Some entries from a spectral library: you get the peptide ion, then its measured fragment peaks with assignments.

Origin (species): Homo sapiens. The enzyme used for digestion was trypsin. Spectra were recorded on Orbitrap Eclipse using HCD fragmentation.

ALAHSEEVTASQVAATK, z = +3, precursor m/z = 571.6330
110.071 14 immonium H
129.103 22 y1-H2O
147.114 13 y1
159.113 67
187.108 27 y4-NH3(2+)
248.161 17 y2
288.203 20
345.225 23
390.235 25 y4
422.710 18
458.232 13
468.740 26
469.736 19 b9(2+)
477.751 25
478.250 25
482.285 30
489.305 24 y5
527.282 15
562.285 17
562.778 13
563.318 37
617.362 15 y6
645.358 21
674.831 14
704.398 83 y7
711.394 26
738.346 81 b7
739.339 21
758.440 21
775.430 38 y8
809.424 13 a8
825.444 37
837.414 31 b8
876.480 35 y9
886.501 62
920.454 23 b9-H2O
937.457 19
953.475 18
954.485 100
1014.558 40
Estimated probability: 0.99

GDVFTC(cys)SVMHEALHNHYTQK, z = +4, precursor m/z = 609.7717
120.081 98 immonium F
127.051 31
129.103 26 y1-H2O
176.107 39
187.108 22 internal SV
219.150 38
221.129 64 internal FT-CO
226.118 20 y5(3+)
249.125 26 internal FT
272.126 33 b3
355.071 57
376.220 33 y3
539.284 25 y4
565.609 20 y14(3+)
594.292 23
633.949 22
639.620 32 y15(3+)
639.946 45
673.298 60 y16(3+)
673.631 100 y16(3+) iso1
676.346 40 y5
689.340 63 y11(2+)
722.317 42 y17(3+)
754.862 67 y12(2+)
790.386 29 y6
791.377 34
799.437 22
804.390 21 y13(2+)
804.893 32 y13(2+) iso1
839.399 23 y14-NH3(2+)
847.910 98 y14(2+)
878.417 26
927.450 32 y7
928.415 23
936.885 21
949.918 21 y15-H2O(2+)
950.412 34 y15-NH3(2+)
958.918 94 y15(2+)
1000.933 20 y16-NH3(2+)
1009.438 51 y16(2+)
Estimated probability: 0.90

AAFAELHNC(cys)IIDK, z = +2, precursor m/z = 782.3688
110.071 13 immonium H
120.081 99 immonium F
129.102 43 y1-H2O
130.086 19 y1-NH3
147.113 46 y1
164.080 13
181.569 37
213.497 13
219.114 36 internal AF
245.130 28
262.140 100 y2
290.151 76 b3
337.156 26
361.189 26 b4
375.225 42 y3
419.195 17 b8-NH3(2+)
481.217 20 y7(2+)
488.313 17 y4
490.232 38 b5
519.091 16
566.825 22
587.206 21 internal LHNC(cys)
637.796 34 y10(2+)
638.308 21
710.317 20 y5
711.334 70 y11(2+)
740.375 32 b7
747.363 29
815.318 22
824.365 54 y6
907.490 20
923.447 25
961.423 84 y7
963.476 31
993.871 20
1074.509 43 y8
1076.441 23 b9
1189.528 18 b10
1203.554 31 y9
1509.917 22
Estimated probability: 0.90

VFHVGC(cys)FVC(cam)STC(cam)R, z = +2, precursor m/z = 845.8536
110.071 37 immonium H
155.093 7
158.092 8 y1-NH3
175.119 37 y1
185.129 9
199.181 7
209.141 18 internal HV-CO
227.176 23
232.141 13
237.135 19 internal HV
266.126 10
285.134 10 internal FH
289.132 11
298.214 38
306.160 59
329.184 7
366.195 17 b3-H2O
377.153 8
383.303 7
384.204 100 b3
400.206 8
411.300 7
418.177 10
427.257 11
428.250 7
483.276 11 b4
531.258 8
683.259 10 y5
722.786 42 y11(2+)
747.420 11
782.320 12 y6
810.463 9
828.460 17
929.397 19 y7
1122.412 10
1151.395 9 y8
1208.432 83 y9
1294.633 8
1295.651 23
1307.509 33 y10
Estimated probability: 0.90